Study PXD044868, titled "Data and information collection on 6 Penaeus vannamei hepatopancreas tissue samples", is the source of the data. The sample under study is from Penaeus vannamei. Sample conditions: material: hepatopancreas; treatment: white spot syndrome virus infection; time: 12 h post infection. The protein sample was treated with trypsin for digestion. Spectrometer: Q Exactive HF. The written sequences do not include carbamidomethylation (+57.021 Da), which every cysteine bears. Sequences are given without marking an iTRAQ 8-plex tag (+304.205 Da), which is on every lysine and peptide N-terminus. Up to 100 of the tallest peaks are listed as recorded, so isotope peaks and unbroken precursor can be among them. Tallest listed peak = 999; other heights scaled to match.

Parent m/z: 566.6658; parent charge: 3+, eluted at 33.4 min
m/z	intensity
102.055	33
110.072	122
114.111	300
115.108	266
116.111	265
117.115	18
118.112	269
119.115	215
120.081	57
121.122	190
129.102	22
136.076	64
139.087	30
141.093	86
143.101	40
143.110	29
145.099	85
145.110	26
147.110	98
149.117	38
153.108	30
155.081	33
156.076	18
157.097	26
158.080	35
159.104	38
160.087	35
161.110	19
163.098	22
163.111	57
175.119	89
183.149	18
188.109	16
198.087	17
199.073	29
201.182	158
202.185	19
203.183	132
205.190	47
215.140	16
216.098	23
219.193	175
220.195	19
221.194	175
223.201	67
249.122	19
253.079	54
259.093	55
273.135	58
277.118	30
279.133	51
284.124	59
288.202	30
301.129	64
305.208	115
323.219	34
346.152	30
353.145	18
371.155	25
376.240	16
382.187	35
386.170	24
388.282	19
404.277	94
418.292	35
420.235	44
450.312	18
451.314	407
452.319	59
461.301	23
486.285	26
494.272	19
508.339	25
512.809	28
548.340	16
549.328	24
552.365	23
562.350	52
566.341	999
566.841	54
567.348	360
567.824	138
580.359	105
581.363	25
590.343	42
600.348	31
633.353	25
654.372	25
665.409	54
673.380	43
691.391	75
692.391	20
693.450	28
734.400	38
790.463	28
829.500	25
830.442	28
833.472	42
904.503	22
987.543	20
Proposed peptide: VGETVNTLEK
Probability correct: 99%
Mods: only the fixed ones | Explained intensity: 35% | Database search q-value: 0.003 | Protein: Splicing factor 3B subunit 3 (C7M84_002322, A0A3R7PPX7) | Protein positions: 453-462 | Neutral mass: 1696.976 Da | Peptide ends: one end was not made by the enzyme | Order not fixed by the main ion series: none
Annotation: 451.314 y1+; 114.111 reporter; 118.112 reporter; 115.108 reporter; 116.111 reporter; 119.115 reporter; 121.122 reporter; 580.359 y2+; 404.277 b1+; 691.391 b4+; 452.319 y1+ M+1; 562.350 a3+; 673.380 b4-H2O+; 590.343 b3+; 102.055 imm. E; 790.463 b5+; 693.450 y3+; 581.363 y2+ M+1; 461.301 b2+; 904.503 b6+; 692.391 b4+ M+1; 987.543 b7-H2O+; 117.115 reporter